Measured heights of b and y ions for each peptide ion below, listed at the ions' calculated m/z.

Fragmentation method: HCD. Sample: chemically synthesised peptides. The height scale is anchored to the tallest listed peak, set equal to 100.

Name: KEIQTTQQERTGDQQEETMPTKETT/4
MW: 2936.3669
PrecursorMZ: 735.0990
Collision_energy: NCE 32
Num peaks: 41
120.066 24 y1+
221.113 7 y2+
258.145 5 b2+
338.679 36 y6++
350.156 1 y3+
351.195 1 b6++
371.229 11 b3+
404.199 4 y7++
415.224 2 b7++
478.251 12 y4+
479.254 6 b8++
499.287 6 b4+
505.918 1 b13+++
543.775 2 b9++
548.604 5 b14+++
579.298 7 y5+
591.290 7 b15+++
600.335 6 b5+
621.826 9 b10++
634.305 9 b16+++
672.349 6 b11++
676.351 100 y6+
700.860 6 b12++
701.383 8 b6+
711.001 7 b18+++
758.374 40 b13++
807.392 12 y7+
822.403 48 b14++
829.441 4 b7+
886.432 44 b15++
906.428 6 b23+++
908.439 11 y8+
940.110 3 b24+++
950.953 28 b16++
957.500 2 b8+
1015.475 19 b17++
1037.482 5 y9+
1065.999 16 b18++
1131.519 7 b19++
1166.525 2 y10+
1230.569 2 b21++

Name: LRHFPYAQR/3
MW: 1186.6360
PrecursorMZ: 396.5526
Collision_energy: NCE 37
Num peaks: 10
175.119 100 y1+
204.129 9 b3++
270.192 71 b2+
303.178 15 y2+
317.669 11 y5++
374.215 66 y3+
407.251 68 b3+
537.278 84 y4+
554.320 33 b4+
634.331 70 y5+

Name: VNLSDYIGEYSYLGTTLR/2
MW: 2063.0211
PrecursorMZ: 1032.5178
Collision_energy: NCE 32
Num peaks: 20
175.119 8 y1+
214.119 47 b2+
288.203 3 y2+
327.203 12 b3+
389.251 4 y3+
414.235 3 b4+
490.298 3 y4+
529.262 5 b5+
547.320 19 y5+
660.404 13 y6+
692.325 7 b6+
823.467 11 y7+
910.499 18 y8+
1073.563 31 y9+
1202.605 11 y10+
1259.627 100 y11+
1372.711 35 y12+
1535.774 13 y13+
1650.801 11 y14+
1737.833 10 y15+

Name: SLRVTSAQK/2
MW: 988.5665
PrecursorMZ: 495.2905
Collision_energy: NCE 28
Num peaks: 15
147.113 79 y1+
201.123 8 b2+
275.171 10 y2+
346.208 4 y3+
357.224 6 b3+
358.208 9 b7++
422.238 5 b8++
433.241 7 y4+
534.288 5 y5+
557.341 14 b5+
633.357 6 y6+
644.373 22 b6+
715.410 86 b7+
789.458 3 y7+
843.468 100 b8+

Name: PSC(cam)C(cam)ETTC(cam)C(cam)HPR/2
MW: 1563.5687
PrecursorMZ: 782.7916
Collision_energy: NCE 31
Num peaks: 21
175.119 12 y1+
185.092 13 b2+
272.172 100 y2+
345.123 17 b3+
409.231 27 y3+
505.153 8 b4+
569.261 23 y4+
610.734 14 y9++
634.196 17 b5+
690.749 71 y10++
729.292 42 y5+
734.265 75 y11++
735.244 7 b6+
830.340 52 y6+
836.291 4 b7+
931.387 74 y7+
1060.430 61 y8+
1220.461 70 y9+
1293.411 24 b10+
1380.491 26 y10+
1467.523 28 y11+

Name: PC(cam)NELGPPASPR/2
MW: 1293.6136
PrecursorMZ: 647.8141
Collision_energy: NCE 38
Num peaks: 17
175.119 21 y1+
258.091 50 b2+
272.172 15 y2+
312.677 2 y6++
341.188 2 y7++
359.204 7 y3+
372.134 23 b3+
430.241 3 y4+
501.176 27 b4+
527.294 11 y5+
614.260 4 b5+
624.346 54 y6+
681.368 100 y7+
794.452 46 y8+
923.495 13 y9+
1037.537 33 y10+
1197.568 19 y11+

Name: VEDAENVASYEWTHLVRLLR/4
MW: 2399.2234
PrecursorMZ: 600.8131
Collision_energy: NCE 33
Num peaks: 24
175.119 7 y1+
229.118 19 b2+
344.145 6 b3+
385.274 2 y6++
415.182 4 b4+
441.595 1 y10+++
453.803 3 y7++
495.949 5 y11+++
504.327 9 y8++
524.960 4 y12+++
544.225 5 b5+
548.639 4 y13+++
581.662 1 y14+++
597.367 24 y9++
658.268 16 b6+
661.888 23 y10++
743.420 24 y11++
757.336 6 b7+
786.936 80 y12++
822.454 100 y13++
871.989 17 y14++
929.010 19 y15++
993.531 5 y16++
1029.050 2 y17++

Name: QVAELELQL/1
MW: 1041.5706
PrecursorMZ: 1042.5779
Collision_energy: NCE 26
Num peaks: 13
228.134 9 b2+
260.160 10 y2+
299.171 8 b3+
373.245 12 y3+
428.214 38 b4+
502.287 6 y4+
541.298 40 b5+
615.371 9 y5+
670.341 100 b6+
744.414 5 y6+
783.425 80 b7+
815.451 9 y7+
911.483 50 b8+

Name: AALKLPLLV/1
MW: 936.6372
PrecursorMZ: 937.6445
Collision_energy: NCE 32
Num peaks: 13
143.081 2 b2+
231.170 4 y2+
256.166 16 b3+
344.254 1 y3+
384.261 28 b4+
441.307 18 y4+
497.345 100 b5+
554.391 10 y5+
594.397 7 b6+
682.486 4 y6+
707.481 13 b7+
795.570 1 y7+
820.565 15 b8+

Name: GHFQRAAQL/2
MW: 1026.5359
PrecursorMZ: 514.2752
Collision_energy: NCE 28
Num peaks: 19
132.102 3 y1+
195.088 100 b2+
260.160 6 y2+
313.662 2 b5++
331.198 1 y3+
342.156 20 b3+
349.180 4 b6++
384.699 14 b7++
402.235 1 y4+
448.728 70 b8++
470.215 3 b4+
485.764 19 y8++
558.336 9 y5+
626.316 4 b5+
686.394 28 y6+
697.353 5 b6+
768.390 20 b7+
833.463 89 y7+
896.449 5 b8+

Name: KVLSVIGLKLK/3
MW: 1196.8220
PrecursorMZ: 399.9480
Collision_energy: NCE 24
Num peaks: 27
147.113 3 y1+
228.171 2 b2+
251.192 2 y4++
260.197 3 y2+
279.702 11 y5++
320.723 2 b6++
336.244 21 y6++
341.255 2 b3+
349.234 1 b7++
385.779 2 y7++
388.292 7 y3+
428.287 11 b4+
429.295 6 y8++
485.837 18 y9++
501.376 9 y4+
526.366 3 b10++
527.355 70 b5+
535.371 17 y10++
558.397 100 y5+
640.439 2 b6+
671.481 21 y6+
697.461 3 b7+
770.550 2 y7+
810.545 2 b8+
857.582 7 y8+
938.640 1 b9+
970.666 1 y9+

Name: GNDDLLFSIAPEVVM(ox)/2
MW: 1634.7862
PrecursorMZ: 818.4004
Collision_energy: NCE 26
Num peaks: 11
166.053 37 y1+
265.122 31 y2+
364.190 12 y3+
515.210 14 b5+
590.285 90 y5+
628.294 13 b6+
661.323 100 y6+
775.362 11 b7+
861.439 17 y8+
975.478 12 b9+
1008.507 10 y9+

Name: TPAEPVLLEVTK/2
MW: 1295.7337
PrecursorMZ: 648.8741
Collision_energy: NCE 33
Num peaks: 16
147.113 28 y1+
199.108 37 b2+
248.160 20 y2+
270.145 39 b3+
347.229 8 y3+
399.187 42 b4+
449.784 16 y8++
476.271 9 y4+
589.356 13 y5+
595.309 11 b6+
598.350 35 y11++
702.440 11 y6+
708.393 5 b7+
898.561 100 y8+
1027.603 13 y9+
1098.641 25 y10+

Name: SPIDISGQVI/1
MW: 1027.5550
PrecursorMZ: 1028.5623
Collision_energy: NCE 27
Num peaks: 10
185.092 5 b2+
298.176 12 b3+
413.203 100 b4+
526.287 97 b5+
613.319 44 b6+
616.366 5 y6+
670.341 13 b7+
798.399 98 b8+
897.468 90 b9+
941.530 5 y9+